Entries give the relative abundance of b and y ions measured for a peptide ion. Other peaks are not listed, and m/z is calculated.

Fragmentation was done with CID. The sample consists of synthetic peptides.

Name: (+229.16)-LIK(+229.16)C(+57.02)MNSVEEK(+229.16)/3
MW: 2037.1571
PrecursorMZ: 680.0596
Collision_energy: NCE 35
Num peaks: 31
253.163 10 y2 2+
343.254 27 b1
367.218 2 y4 2+
376.276 47 y1
407.302 20 b3 2+
456.338 16 b2
467.756 2 y6 2+
487.317 34 b4 2+
505.318 53 y2
552.837 48 b5 2+
609.859 100 b6 2+
613.291 2 y8 2+
634.361 85 y3
653.375 89 b7 2+
702.909 71 b8 2+
733.429 35 y4
767.430 68 b9 2+
791.920 28 y9 2+
813.596 4 b3
820.461 38 y5
831.952 50 b10 2+
848.462 74 y10 2+
934.504 37 y6
973.627 1 b4
1065.545 8 y7
1104.667 12 b5
1218.710 2 b6
1225.575 9 y8
1305.742 2 b7
1404.811 3 b8
1533.853 2 b9

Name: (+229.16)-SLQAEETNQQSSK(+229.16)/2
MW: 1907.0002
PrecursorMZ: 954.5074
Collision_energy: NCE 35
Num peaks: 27
317.202 25 b1
376.276 24 y1
430.286 38 b2
463.308 38 y2
550.340 65 y3
558.345 90 b3
575.799 2 y8 2+
629.382 57 b4
678.398 42 y4
739.868 1 y11 2+
758.425 100 b5
796.410 2 y12 2+
806.457 26 y5
887.467 98 b6
920.500 52 y6
988.515 31 b7
1021.548 91 y7
1102.558 32 b8
1150.590 85 y8
1230.616 36 b9
1279.633 62 y9
1350.670 76 y10
1358.675 36 b10
1445.707 19 b11
1478.728 31 y11
1532.739 11 b12
1591.812 17 y12

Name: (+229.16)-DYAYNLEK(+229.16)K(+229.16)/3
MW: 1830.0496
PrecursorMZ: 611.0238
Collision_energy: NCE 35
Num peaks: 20
345.197 35 b1
367.270 57 y2 2+
376.276 24 y1
431.792 18 y3 2+
488.334 20 y4 2+
508.260 16 b2
545.355 14 y5 2+
579.298 24 b3
626.887 33 y6 2+
662.405 22 y7 2+
728.398 35 b8 2+
733.534 10 y2
742.361 16 b4
743.937 100 y8 2+
856.404 14 b5
862.576 8 y3
969.488 8 b6
975.660 4 y4
1089.703 2 y5
1098.531 18 b7

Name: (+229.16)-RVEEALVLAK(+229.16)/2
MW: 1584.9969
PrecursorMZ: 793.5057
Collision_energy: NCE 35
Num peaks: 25
376.276 76 y1
386.271 37 b1
386.778 8 y5 2+
407.735 2 b5 2+
447.313 72 y2
464.277 9 b6 2+
485.340 14 b2
513.811 14 b7 2+
560.397 93 y3
570.353 7 b8 2+
600.874 2 y9 2+
605.871 7 b9 2+
614.382 86 b3
659.465 47 y4
743.425 100 b4
772.549 67 y5
814.462 16 b5
843.586 98 y6
927.546 37 b6
972.629 92 y7
1026.615 73 b7
1101.672 22 y8
1139.699 60 b8
1200.740 69 y9
1210.736 73 b9

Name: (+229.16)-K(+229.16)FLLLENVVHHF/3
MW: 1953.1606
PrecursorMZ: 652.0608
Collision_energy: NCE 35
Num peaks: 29
294.218 3 b1 2+
303.145 19 y2
367.752 3 b2 2+
424.294 11 b3 2+
440.204 8 y3
441.217 2 y7 2+
480.836 13 b4 2+
537.378 16 b5 2+
539.273 14 y4
554.301 3 y9 2+
587.428 28 b1
601.899 22 b6 2+
610.843 4 y10 2+
638.341 7 y5
658.921 41 b7 2+
708.455 91 b8 2+
734.497 1 b2
752.384 3 y6
757.989 100 b9 2+
826.519 69 b10 2+
847.581 1 b3
881.426 3 y7
895.048 2 b11 2+
960.665 2 b4
994.510 2 y8
1073.749 2 b5
1107.595 2 y9
1202.791 1 b6
1514.971 4 b9

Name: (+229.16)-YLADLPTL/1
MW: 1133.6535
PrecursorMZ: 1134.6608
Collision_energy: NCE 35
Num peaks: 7
393.234 8 b1
506.318 9 b2
577.355 8 b3
692.382 100 b4
805.466 60 b5
902.518 2 b6
1003.566 2 b7

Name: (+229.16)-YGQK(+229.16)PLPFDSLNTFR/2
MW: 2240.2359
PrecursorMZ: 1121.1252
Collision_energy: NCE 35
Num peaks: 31
393.234 2 b1
423.235 2 y3
450.255 1 b2
537.278 2 y4
578.314 5 b3
650.362 1 y5
695.418 1 b8 2+
737.394 99 y6
752.932 6 b9 2+
796.448 2 b10 2+
832.472 5 y12 2+
852.421 5 y7
852.990 2 b11 2+
896.501 2 y13 2+
910.011 4 b12 2+
925.012 16 y14 2+
935.571 38 b4
960.535 3 b13 2+
1032.624 4 b5
1034.069 6 b14 2+
1096.542 21 y9
1145.708 19 b6
1209.626 1 y10
1306.679 42 y11
1389.829 4 b8
1504.856 100 b9
1591.888 2 b10
1663.937 5 y12
1704.973 2 b11
1819.015 2 b12
1849.017 7 y14